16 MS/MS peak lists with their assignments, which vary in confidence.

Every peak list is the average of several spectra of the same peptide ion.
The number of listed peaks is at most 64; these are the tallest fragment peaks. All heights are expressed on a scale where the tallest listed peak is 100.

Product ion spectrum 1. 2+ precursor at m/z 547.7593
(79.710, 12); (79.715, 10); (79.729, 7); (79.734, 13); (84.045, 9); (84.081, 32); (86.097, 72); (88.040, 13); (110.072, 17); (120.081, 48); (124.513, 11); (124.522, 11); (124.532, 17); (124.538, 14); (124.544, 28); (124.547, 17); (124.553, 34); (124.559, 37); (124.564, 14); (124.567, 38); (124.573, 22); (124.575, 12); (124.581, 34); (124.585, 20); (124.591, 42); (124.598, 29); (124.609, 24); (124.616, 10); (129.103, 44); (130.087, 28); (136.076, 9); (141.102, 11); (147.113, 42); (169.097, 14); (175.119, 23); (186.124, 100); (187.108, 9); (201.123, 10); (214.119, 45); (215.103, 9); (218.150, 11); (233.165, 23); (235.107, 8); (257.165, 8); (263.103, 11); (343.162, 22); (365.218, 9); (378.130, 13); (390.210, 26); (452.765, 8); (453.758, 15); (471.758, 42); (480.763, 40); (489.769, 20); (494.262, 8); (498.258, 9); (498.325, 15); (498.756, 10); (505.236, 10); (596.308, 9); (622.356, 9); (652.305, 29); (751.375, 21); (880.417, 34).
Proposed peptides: {"N(+0.98)VEVFDTGGR": "99%"}
Chemical formula: C46H71N13O18; Intensity explained: 17%
Assignments:
mz,ion
84.045,Imm-E-H2O
88.040,a1
120.081,Imm-F
175.119,y1
187.108,a2
215.103,b2
390.210,y4
505.236,y5
652.305,y6
751.375,y7
880.417,y8

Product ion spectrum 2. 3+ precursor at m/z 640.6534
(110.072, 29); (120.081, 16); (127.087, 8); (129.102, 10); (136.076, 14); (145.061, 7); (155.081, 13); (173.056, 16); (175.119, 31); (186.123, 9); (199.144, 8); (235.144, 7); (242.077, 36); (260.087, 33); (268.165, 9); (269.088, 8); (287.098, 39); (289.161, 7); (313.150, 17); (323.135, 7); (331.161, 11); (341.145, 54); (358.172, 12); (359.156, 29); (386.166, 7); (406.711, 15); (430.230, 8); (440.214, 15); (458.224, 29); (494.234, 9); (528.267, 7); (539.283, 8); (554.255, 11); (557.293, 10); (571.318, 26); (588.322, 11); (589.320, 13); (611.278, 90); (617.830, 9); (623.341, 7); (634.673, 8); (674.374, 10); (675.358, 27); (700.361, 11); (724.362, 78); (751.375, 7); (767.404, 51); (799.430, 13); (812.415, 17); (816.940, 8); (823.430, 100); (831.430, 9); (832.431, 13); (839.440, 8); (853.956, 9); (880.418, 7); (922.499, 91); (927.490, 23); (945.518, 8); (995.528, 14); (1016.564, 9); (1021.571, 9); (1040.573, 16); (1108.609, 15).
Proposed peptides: {"N(+0.98)GN(+0.98)VGEIGHIQVEPLGER": "99%"}
Chemical formula: C81H130N24O30; Intensity explained: 24%
Assignments:
mz,ion
110.072,Imm-H
145.061,a2
173.056,b2
175.119,y1
260.087,a3
268.165,int(PLG)
571.318,y5
589.320,y10^2
617.830,y11^2
674.374,y12^2
700.361,y6
767.404,y14^2
799.430,y7
816.940,y15^2
927.490,y8
1040.573,y9

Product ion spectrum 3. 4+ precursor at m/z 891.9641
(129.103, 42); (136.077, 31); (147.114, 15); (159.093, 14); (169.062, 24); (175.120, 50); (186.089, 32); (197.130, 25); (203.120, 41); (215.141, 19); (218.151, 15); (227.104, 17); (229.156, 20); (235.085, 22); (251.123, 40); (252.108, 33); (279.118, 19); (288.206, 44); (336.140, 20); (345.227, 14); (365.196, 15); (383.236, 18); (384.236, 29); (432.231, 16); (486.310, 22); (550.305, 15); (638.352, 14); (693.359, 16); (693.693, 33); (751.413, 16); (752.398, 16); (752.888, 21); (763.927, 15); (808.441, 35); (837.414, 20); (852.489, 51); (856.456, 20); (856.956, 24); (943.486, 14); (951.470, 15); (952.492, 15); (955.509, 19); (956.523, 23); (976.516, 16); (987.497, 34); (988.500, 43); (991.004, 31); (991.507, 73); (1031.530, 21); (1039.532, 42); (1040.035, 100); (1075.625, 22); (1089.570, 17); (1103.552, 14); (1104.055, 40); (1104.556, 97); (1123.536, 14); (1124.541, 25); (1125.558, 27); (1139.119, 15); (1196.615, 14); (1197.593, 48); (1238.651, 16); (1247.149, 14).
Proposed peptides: {"NHLTGEIQALHAPVVVN(+0.98)AAGIWGQHIAEYADLR": "60%", "none of these": "40%"}
Assignments:
mz,ion
136.077,Imm-Y
159.093,Imm-W
175.120,y1
235.085,b2-NH3
252.108,b2
288.206,y2
365.196,b3
837.414,y7
1196.615,b11-H2O
1197.593,b11-NH3

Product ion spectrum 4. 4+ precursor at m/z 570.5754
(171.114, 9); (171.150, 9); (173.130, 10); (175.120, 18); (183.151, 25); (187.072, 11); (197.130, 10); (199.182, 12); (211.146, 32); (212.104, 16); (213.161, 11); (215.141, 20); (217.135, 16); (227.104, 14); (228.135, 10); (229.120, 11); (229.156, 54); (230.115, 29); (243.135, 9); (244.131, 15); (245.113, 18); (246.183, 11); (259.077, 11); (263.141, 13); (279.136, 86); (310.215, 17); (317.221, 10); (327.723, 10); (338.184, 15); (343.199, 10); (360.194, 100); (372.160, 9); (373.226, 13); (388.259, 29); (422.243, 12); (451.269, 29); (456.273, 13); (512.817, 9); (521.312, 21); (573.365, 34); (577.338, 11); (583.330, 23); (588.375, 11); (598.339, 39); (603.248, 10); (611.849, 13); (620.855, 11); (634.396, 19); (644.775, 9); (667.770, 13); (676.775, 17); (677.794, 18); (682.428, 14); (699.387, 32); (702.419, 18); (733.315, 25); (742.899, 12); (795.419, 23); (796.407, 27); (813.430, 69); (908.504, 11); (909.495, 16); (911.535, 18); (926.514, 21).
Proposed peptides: {"PFKPLVTAGIESLLNTFLYR": "99%"}
Chemical formula: C109H171N25O28; Intensity explained: 38%
Assignments:
mz,ion
175.120,y1
212.104,int(TAG-H2O)
217.135,a2
230.115,int(TAG)
310.215,int(PLV)
338.184,y2
343.199,int(TAGI)
373.226,b3
451.269,y3
456.273,b9^2
512.817,b10^2
577.338,b11^2
598.339,y4
611.849,b12-H2O^2
620.855,b12^2
682.428,b6
699.387,y5
795.419,y6-H2O
796.407,y6-NH3
813.430,y6
908.504,y7-H2O
909.495,y7-NH3
911.535,b9
926.514,y7

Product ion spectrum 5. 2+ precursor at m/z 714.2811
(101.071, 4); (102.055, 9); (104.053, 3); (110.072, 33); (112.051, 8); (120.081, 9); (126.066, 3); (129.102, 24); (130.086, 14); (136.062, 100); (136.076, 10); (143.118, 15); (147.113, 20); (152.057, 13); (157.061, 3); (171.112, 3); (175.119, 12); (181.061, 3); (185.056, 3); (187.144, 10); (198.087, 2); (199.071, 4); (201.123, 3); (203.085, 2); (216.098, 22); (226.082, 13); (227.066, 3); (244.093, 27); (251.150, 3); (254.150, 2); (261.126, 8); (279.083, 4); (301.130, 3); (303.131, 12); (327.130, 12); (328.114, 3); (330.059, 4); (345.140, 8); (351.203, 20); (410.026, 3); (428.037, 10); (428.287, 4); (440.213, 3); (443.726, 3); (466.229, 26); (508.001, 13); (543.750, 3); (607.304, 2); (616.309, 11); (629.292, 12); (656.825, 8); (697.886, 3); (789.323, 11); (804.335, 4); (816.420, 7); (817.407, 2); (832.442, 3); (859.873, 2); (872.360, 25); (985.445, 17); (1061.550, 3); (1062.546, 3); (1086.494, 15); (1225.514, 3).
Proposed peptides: {"NETLT(+79.97)C(+57.02)YN(+0.98)GFK": "99%"}
Chemical formula: C58H87N14O24PS; Intensity explained: 47%
Assignments:
mz,ion
102.055,Imm-E
120.081,Imm-F
129.102,y1-H2O
130.086,y1-NH3
136.076,Imm-Y
147.113,y1
216.098,a2
226.082,b2-H2O
227.066,b2-NH3
244.093,b2
327.130,b3-H2O
328.114,b3-NH3
345.140,b3
351.203,y3
440.213,b4-H2O
466.229,y4
543.750,y9-H3PO4^2
629.292,y5
789.323,y6
872.360,y7-H3PO4
985.445,y8-H3PO4
1086.494,y9-H3PO4

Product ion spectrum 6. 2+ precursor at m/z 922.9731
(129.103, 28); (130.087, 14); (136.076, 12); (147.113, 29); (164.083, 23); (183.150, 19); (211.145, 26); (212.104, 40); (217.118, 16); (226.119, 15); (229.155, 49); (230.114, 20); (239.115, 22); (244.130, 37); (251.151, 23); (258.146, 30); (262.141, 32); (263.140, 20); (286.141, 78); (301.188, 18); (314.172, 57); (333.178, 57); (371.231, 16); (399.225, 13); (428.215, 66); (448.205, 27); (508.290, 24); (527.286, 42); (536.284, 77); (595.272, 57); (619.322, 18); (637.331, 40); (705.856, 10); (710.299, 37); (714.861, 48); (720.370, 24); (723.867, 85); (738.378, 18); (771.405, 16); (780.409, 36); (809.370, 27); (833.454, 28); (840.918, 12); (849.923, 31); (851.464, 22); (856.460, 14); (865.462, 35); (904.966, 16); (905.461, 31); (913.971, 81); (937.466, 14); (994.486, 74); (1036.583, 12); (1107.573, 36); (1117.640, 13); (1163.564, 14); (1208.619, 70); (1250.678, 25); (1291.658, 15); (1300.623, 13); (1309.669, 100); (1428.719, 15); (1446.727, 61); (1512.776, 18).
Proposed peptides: {"N(+0.98)GIIHTTIGKVDFDADK": "99%"}
Chemical formula: C81H129N21O28; Intensity explained: 76%
Assignments:
mz,ion
129.103,y1-H2O
130.087,y1-NH3
147.113,y1
239.115,int(HT)
244.130,y2-H2O
251.151,int(IH)
258.146,a3
262.141,y2
286.141,b3
333.178,y3
371.231,a4
399.225,b4
448.205,y4
508.290,a5
536.284,b5
595.272,y5
619.322,b6-H2O
637.331,b6
710.299,y6
714.861,y13-H2O^2
720.370,b7-H2O
723.867,y13^2
738.378,b7
771.405,y14-H2O^2
780.409,y14^2
809.370,y7
833.454,b8-H2O
840.918,b16-H2O^2
849.923,b16^2
851.464,b8
856.460,y16-H2O^2
865.462,y16^2
913.971,precursor-H2O^2
937.466,y8
994.486,y9
1036.583,b10
1107.573,y10
1117.640,b11-H2O
1208.619,y11
1250.678,b12
1291.658,y12-H2O
1309.669,y12
1428.719,y13-H2O
1446.727,y13
1512.776,b14

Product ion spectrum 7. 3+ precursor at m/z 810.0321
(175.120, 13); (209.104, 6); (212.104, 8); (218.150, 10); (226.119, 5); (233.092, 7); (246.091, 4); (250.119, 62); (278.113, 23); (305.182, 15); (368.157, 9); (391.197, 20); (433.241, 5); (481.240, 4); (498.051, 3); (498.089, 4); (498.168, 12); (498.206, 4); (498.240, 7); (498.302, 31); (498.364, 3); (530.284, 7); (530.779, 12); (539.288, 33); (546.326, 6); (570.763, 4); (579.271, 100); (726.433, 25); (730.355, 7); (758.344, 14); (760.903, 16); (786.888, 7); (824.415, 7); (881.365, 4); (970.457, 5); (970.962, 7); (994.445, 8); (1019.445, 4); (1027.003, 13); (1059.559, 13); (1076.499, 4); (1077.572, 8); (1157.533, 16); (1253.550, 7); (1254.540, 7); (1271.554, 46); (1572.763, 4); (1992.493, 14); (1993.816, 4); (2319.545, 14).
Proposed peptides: {"NYLTEHPEAT(+79.97)DPRDYLQSAK": "95%", "NYLTEHPEATDPRDYLQS(+79.97)AK": "5%"}
The peaks do not settle the modification site.
Chemical formula: C102H155N28O39P; Intensity explained: 48%
Assignments (best match):
mz,ion
218.150,y2
250.119,a2
278.113,b2
305.182,y3
368.157,int(TEH)
391.197,b3
433.241,y4
481.240,int(LTEH)
530.284,y9-H2O^2
530.779,y9-NH3^2
539.288,y9^2
546.326,y5
730.355,a6
758.344,b6
786.888,y14-H3PO4^2
824.415,y7
970.457,y17-H3PO4^2
970.962,y17-H3PO4^2 M+1
1019.445,y17^2
1027.003,y18-H3PO4^2
1059.559,y9-H2O
1077.572,y9
1157.533,y19^2
1253.550,b11-H3PO4
1254.540,b11-H3PO4 M+1
1572.763,y14-H3PO4

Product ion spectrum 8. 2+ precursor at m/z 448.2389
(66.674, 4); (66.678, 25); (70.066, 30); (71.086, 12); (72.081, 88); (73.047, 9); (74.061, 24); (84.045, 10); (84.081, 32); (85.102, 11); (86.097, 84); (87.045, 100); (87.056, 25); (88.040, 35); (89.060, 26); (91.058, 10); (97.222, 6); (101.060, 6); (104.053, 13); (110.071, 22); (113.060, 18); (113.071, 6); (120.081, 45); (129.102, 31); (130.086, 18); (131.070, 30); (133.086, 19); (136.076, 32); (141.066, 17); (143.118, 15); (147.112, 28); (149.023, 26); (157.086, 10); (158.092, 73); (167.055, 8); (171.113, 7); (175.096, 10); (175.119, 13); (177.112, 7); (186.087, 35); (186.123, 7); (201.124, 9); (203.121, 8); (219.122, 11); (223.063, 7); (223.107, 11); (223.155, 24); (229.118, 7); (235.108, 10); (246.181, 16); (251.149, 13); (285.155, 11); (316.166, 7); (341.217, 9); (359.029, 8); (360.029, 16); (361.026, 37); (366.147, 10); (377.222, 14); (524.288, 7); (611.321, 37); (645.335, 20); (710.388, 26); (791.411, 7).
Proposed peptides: {"NAVSFMVK": "99%"}
Chemical formula: C40H66N10O11S; Intensity explained: 38%
Assignments:
mz,ion
72.081,Imm-V
84.081,Imm-K-NH3
87.056,a1
104.053,Imm-M
120.081,Imm-F
129.102,y1-H2O
130.086,y1-NH3
147.112,y1
158.092,a2
186.087,b2
246.181,y2
285.155,b3
366.147,int(SFM)
377.222,y3
524.288,y4
611.321,y5
710.388,y6

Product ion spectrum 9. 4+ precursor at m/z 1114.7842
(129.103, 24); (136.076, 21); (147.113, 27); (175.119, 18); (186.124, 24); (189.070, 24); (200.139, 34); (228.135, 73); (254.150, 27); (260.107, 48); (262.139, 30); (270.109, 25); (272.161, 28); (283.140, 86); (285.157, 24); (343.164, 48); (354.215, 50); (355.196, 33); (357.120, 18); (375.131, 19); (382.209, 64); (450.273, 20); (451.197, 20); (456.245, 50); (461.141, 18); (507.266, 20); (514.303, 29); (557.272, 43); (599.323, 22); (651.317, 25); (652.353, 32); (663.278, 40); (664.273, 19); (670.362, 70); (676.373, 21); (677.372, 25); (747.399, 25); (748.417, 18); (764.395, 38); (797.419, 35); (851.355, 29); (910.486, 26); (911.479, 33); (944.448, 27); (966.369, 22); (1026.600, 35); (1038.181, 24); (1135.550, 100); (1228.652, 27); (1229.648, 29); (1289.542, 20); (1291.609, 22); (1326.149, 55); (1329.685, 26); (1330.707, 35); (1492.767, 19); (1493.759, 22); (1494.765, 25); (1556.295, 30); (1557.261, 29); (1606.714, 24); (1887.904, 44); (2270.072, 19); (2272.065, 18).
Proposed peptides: {"NLDLIC(+57.02)ANDVSQPTQGFN(+0.98)SDN(+0.98)NALHLFWQDGDKVLPLER": "15%", "NLDLIC(+57.02)ANDVSQPTQGFNSDN(+0.98)N(+0.98)ALHLFWQDGDKVLPLER": "10%", "NLDLIC(+57.02)ANDVSQPTQGFN(+0.98)SDNN(+0.98)ALHLFWQDGDKVLPLER": "10%", "NLDLIC(+57.02)AN(+0.98)DVSQPTQGFN(+0.98)SDNNALHLFWQDGDKVLPLER": "5%", "none of these": "60%"}
The peaks do not settle the modification site.
Assignments (best match):
mz,ion
175.119,y1
200.139,a2
228.135,b2
343.164,b3
456.245,b4
514.303,y4
1026.600,y9
1557.261,y27^2

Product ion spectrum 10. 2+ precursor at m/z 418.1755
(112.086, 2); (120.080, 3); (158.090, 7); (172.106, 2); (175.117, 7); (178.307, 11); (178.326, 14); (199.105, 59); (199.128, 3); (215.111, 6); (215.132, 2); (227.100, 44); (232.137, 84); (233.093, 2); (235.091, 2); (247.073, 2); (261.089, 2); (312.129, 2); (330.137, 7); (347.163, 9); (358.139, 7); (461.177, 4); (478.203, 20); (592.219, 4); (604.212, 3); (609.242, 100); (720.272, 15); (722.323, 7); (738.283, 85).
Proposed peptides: {"PEMMDGR": "99%"}
Chemical formula: C32H54N10O12S2; Intensity explained: 89%
Assignments:
mz,ion
112.086,Imm-R-NH3
158.090,y1-NH3
175.117,y1
199.105,a2
215.111,y2-NH3
227.100,b2
232.137,y2
233.093,int(EM-CO)
247.073,int(MD)
261.089,int(EM)
347.163,y3
358.139,b3
461.177,y4-NH3
478.203,y4
592.219,y5-NH3
609.242,y5
720.272,y6-H2O
738.283,y6

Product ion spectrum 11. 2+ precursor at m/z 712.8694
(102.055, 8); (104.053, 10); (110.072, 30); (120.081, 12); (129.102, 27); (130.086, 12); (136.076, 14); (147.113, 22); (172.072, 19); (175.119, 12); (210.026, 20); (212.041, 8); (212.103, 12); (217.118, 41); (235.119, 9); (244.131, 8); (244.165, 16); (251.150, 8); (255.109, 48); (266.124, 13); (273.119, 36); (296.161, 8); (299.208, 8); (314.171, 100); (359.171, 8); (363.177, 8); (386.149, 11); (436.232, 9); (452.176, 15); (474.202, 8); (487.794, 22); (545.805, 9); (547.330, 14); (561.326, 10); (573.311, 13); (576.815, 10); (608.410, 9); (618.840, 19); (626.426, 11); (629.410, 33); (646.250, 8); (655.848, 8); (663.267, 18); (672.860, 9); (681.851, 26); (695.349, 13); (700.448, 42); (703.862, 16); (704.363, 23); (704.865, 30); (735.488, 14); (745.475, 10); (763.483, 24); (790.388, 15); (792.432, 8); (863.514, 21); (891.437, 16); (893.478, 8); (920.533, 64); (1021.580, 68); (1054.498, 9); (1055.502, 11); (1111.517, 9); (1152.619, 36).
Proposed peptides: {"NGTMTGYAGGVLRK": "99%"}
Chemical formula: C60H101N19O19S; Intensity explained: 45%
Assignments:
mz,ion
104.053,Imm-M
129.102,y1-H2O
130.086,y1-NH3
136.076,Imm-Y
147.113,y1
172.072,b2
255.109,b3-H2O
273.119,b3
386.149,b4-H2O
576.815,y11^2
629.410,y6
655.848,y13^2
700.448,y7
703.862,precursor-H2O^2
704.363,precursor-NH3^2
704.865,precursor-NH3^2 M+1
863.514,y8
920.533,y9
1021.580,y10
1152.619,y11

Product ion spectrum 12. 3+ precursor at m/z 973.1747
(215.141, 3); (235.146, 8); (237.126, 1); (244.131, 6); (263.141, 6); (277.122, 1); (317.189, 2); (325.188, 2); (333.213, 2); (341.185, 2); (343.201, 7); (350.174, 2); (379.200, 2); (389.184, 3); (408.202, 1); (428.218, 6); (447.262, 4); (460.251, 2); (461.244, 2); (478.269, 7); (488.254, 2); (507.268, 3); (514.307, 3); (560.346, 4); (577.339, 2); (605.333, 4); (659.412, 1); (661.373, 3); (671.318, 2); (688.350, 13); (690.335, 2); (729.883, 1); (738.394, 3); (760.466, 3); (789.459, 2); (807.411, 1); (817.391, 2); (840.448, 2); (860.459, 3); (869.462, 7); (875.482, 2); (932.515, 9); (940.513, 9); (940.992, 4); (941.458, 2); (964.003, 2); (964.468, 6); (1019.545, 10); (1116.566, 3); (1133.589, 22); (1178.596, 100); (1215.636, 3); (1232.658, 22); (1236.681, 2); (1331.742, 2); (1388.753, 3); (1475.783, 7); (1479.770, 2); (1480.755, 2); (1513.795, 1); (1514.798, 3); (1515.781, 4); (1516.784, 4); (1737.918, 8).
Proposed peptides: {"PFVGN(+0.98)LTFFRVYSGVVNSGDTVLNSVK": "95%"}
Chemical formula: C134H205N33O40; Intensity explained: 38%
Assignments:
mz,ion
244.131,int(SGV)
333.213,y3
343.201,int(SGVV)
350.174,int(VYS)
447.262,y4
560.346,y5
659.412,y6
729.883,y15-NH3^2
738.394,y15^2
760.466,y7
860.459,y17-H2O^2
869.462,y17^2
875.482,y8
932.515,y9
940.992,b17-H2O^2
1019.545,y10
1116.566,y11-NH3
1133.589,y11
1215.636,y12-NH3
1232.658,y12
1331.742,y13
1388.753,y14
1475.783,y15
1737.918,y17

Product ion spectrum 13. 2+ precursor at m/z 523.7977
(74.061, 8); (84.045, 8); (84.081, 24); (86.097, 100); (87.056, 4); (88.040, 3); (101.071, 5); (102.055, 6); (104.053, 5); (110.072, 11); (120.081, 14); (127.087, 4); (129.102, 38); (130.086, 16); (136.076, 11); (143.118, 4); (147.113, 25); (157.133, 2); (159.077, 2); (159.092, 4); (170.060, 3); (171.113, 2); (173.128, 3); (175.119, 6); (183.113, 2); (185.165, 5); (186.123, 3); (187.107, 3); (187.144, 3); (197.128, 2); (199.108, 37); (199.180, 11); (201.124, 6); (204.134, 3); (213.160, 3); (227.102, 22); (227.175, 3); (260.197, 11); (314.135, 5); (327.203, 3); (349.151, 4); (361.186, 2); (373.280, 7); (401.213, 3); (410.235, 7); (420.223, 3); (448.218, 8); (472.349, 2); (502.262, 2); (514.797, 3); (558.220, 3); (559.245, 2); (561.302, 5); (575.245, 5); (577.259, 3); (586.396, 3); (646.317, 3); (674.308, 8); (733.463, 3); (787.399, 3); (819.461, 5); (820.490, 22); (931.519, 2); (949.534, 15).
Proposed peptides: {"PESFNVLLK": "99%"}
Chemical formula: C49H79N11O14; Intensity explained: 77%
Assignments:
mz,ion
84.045,Imm-E-H2O
84.081,Imm-K-NH3
86.097,Imm-L/I
87.056,Imm-N
102.055,Imm-E
120.081,Imm-F
129.102,y1-H2O
130.086,y1-NH3
147.113,y1
185.165,int(VL-CO)
199.108,a2
199.180,int(LL-CO)
213.160,int(VL)
227.102,b2
227.175,int(LL)
260.197,y2
314.135,b3
327.203,int(NVL)
349.151,int(SFN)
361.186,int(FNV)
373.280,y3
448.218,int(SFNV)
472.349,y4
514.797,precursor-H2O^2
558.220,b5-NH3
575.245,b5
586.396,y5
646.317,a6
674.308,b6
733.463,y6
787.399,b7
820.490,y7
931.519,y8-H2O
949.534,y8

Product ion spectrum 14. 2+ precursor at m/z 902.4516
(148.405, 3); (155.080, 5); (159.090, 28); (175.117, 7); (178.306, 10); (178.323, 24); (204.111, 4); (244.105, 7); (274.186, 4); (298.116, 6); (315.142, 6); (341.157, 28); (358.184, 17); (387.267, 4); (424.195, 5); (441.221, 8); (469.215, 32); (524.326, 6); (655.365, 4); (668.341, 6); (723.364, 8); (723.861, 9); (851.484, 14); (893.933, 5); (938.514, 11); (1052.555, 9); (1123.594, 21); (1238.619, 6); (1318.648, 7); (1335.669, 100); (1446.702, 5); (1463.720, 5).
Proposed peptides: {"PGWQPDANSPVMHLVR": "99%"}
Chemical formula: C80H122N24O22S; Intensity explained: 83%
Assignments:
mz,ion
155.080,b2
159.090,Imm-W
175.117,y1
244.105,int(GW)
274.186,y2
315.142,int(WQ)
341.157,b3
387.267,y3
441.221,a4
469.215,b4
524.326,y4
655.365,y5
668.341,y12^2
723.364,y13-H2O^2
723.861,y13-NH3^2
851.484,y7
893.933,precursor-NH3^2
938.514,y8
1052.555,y9
1123.594,y10
1238.619,y11
1318.648,y12-NH3
1335.669,y12
1446.702,y13-NH3
1463.720,y13

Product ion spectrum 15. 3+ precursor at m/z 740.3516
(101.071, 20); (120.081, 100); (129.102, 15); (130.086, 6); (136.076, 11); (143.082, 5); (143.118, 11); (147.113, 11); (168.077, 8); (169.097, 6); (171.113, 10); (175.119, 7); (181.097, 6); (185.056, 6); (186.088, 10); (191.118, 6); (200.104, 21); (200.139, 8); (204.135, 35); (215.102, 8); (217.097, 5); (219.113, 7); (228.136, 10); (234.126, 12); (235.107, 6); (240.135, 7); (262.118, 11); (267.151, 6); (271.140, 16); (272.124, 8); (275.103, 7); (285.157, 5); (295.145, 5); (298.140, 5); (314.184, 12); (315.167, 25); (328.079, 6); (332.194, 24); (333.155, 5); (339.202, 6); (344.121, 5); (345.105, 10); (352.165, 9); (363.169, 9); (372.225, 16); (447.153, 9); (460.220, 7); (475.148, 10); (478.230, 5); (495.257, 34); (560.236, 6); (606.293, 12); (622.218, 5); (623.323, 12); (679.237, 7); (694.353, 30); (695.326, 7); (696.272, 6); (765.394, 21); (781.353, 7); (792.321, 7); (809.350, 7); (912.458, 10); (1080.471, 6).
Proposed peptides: {"NN(+0.98)DFFGLVDGLNFAAQYQGK": "90%", "N(+0.98)NDFFGLVDGLNFAAQYQGK": "10%"}
The peaks do not settle the modification site.
Chemical formula: C101H143N25O32; Intensity explained: 84%
Assignments (best match):
mz,ion
101.071,Imm-Q
120.081,Imm-F
129.102,y1-H2O
130.086,y1-NH3
136.076,Imm-Y
143.082,int(AA)
143.118,int(GL-CO)
147.113,y1
171.113,int(GL)
186.088,int(QG)
191.118,int(FA-CO)
200.104,int(AQ)
200.139,int(LN-CO)
204.135,y2
215.102,int(VD)
219.113,int(FA)
228.136,int(LN)
234.126,int(NF-CO)
262.118,int(NF)
267.151,int(FF-CO)
271.140,int(AAQ)
272.124,int(VDG)
285.157,int(GLN)
295.145,int(FF)
314.184,y3-H2O
315.167,y3-NH3
328.079,b3-NH3
332.194,y3
333.155,int(NFA)
345.105,b3
352.165,int(FFG)
363.169,int(AQY)
475.148,b4-NH3
478.230,y4-NH3
495.257,y4
606.293,y5-NH3
622.218,b5-NH3
623.323,y5
679.237,b6-NH3
694.353,y6
696.272,b6
765.394,y7
781.353,a7
792.321,b7-NH3
809.350,b7
912.458,y8
1080.471,b10

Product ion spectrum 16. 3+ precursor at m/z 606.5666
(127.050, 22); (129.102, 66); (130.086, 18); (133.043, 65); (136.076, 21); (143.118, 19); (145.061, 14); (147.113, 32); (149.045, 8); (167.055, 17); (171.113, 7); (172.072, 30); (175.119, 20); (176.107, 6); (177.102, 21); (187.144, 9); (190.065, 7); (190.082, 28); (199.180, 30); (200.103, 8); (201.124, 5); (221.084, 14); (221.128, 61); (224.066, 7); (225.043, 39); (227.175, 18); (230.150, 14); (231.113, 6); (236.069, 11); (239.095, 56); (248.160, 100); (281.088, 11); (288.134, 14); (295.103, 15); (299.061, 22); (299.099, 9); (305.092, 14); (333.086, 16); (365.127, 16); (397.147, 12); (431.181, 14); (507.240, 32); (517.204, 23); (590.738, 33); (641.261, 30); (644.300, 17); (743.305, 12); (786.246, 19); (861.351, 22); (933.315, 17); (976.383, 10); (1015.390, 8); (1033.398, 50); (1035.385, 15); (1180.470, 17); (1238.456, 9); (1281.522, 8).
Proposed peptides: {"N(+0.98)GC(+57.02)GFTFGDGC(+57.02)HGSDTK": "99%"}
Chemical formula: C73H104N22O29S2; Intensity explained: 52%
Assignments:
mz,ion
129.102,y1-H2O
130.086,y1-NH3
133.043,Imm-C(cam)
145.061,a2
147.113,y1
230.150,y2-H2O
248.160,y2
305.092,a3
333.086,b3
365.127,int(C(+57.02)GF)
397.147,int(HGSD)
431.181,y8^2
507.240,y5
517.204,y10^2
590.738,y11^2
641.261,y12^2
644.300,y6
743.305,y14^2
861.351,y8
976.383,y9
1015.390,y10-H2O
1033.398,y10
1180.470,y11
1281.522,y12

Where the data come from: The sample was prepared from Escherichia coli. Fragmentation type: HCD.